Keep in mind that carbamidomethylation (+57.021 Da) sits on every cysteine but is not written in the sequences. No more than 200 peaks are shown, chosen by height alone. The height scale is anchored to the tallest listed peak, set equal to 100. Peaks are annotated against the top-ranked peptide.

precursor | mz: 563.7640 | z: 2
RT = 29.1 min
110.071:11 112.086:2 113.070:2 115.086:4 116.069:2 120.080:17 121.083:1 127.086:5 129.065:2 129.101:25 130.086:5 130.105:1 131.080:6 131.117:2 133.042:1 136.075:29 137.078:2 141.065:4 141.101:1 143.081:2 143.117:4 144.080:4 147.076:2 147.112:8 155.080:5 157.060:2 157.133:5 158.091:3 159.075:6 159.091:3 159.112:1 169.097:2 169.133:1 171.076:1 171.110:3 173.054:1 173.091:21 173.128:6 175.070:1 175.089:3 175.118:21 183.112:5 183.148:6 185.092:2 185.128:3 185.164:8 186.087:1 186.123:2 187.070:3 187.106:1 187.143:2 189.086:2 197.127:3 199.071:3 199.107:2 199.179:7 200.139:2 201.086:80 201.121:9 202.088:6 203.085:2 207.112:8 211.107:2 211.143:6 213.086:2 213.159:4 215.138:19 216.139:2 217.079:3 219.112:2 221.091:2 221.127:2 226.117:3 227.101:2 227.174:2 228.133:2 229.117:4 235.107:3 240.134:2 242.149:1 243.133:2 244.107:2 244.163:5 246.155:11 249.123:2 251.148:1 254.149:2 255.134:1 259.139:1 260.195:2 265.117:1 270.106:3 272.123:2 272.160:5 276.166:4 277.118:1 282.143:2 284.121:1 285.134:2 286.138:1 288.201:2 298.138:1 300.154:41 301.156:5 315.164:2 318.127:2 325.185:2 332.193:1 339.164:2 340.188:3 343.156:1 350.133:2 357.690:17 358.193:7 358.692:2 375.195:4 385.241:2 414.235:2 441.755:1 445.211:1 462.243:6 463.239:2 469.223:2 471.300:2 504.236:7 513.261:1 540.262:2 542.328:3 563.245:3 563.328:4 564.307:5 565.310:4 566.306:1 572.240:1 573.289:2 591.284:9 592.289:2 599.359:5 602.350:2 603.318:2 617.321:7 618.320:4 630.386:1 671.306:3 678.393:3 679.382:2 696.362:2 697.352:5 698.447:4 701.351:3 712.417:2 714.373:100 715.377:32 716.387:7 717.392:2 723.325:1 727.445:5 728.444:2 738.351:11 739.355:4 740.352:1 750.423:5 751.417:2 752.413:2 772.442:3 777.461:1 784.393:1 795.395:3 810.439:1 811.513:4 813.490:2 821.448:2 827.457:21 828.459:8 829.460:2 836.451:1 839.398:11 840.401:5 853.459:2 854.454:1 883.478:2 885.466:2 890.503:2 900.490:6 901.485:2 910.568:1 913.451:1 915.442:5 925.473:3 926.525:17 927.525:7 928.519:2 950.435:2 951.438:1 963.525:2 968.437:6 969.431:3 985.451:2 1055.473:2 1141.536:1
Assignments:
| m/z | ion |
|---|---|
| 175.118 | y1 +R |
| 276.166 | y2 +T |
| 462.243 | y3 +W |
| 591.284 | y4 +E |
| 738.351 | y5 +F |
| 839.398 | y6 +T |
| 968.437 | y7 +E |
| 1055.473 | y8 +S |
| 159.075 | b2 +AS |
| 158.091 | y1-NH3 |
| 259.139 | y2-NH3 |
| 950.435 | y7-H2O |
| 141.065 | b2-H2O |
| 270.106 | b3-H2O |
| 131.080 | a2 |
| 112.086 | imm(R-NH3) |
| 120.080 | imm(F) |
| 159.091 | imm(W) |
| 121.083 | imm(F) isotope |
| 592.289 | y4 isotope |
| 739.355 | y5 isotope |
| 740.352 | y5 2nd isotope |
| 840.401 | y6 isotope |
| 951.438 | y7-H2O isotope |
Peptide candidates:
  ASETFEWTR: 0.90
Modified residues: none
Chemical formula: C50H71N13O17
Error: +3.9 ppm
Explained intensity: 13%
Cleavages seen: 8 of 8
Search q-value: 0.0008
Neutral mass: 1125.513 Da
Residues the ladder does not order: none
Probably mixed in: AEVLPLEEAR, charge 2, m/z 563.81; its peaks: b2 201.086, y2 246.155, b3 300.154, y3 375.195, y4 504.236, y5 617.321, y6 714.373, b7 752.413, y7 827.457, y8 926.525

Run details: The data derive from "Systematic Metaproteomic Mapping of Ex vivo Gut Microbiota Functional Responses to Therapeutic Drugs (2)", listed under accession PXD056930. Digestion enzyme: trypsin. Note that the data were acquired on Orbitrap Exploris 480 with HCD fragmentation.